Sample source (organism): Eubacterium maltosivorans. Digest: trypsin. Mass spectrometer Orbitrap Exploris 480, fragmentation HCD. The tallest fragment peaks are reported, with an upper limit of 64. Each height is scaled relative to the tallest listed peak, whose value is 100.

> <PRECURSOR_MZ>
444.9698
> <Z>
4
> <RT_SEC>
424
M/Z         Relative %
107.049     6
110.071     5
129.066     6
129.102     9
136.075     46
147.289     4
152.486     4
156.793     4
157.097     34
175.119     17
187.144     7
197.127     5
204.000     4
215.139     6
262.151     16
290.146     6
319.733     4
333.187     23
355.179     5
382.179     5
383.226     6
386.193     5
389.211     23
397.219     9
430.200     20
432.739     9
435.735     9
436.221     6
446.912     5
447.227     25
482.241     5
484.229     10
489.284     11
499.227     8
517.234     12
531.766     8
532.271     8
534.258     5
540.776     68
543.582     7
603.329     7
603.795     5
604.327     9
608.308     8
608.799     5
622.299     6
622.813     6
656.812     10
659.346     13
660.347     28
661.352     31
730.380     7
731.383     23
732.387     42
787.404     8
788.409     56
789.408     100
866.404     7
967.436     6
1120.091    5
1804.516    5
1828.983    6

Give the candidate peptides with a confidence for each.
LTEGRVHATDYSNASR [99%]

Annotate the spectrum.
b10^2+ 540.776, immonium Y 136.075, y4 447.227, y3 333.187, y4-NH3 430.200, y1 175.119, y2 262.151, y5-NH3 517.234, b12-H2O^2+ 656.812, b7^2+ 397.219, b8^2+ 432.739, b10-NH3^2+ 532.271, b10-H2O^2+ 531.766, a2 187.144, b2 215.139, b11^2+ 622.299, y5 534.258, immonium H 110.071, b2-H2O 197.127, b13^3+ 482.241
Likely co-fragmented peptide: VGAGNVVDR [z=2] - b2 157.097, y2 290.146, y3 389.211, y6 659.346, y7 730.380, y8 787.404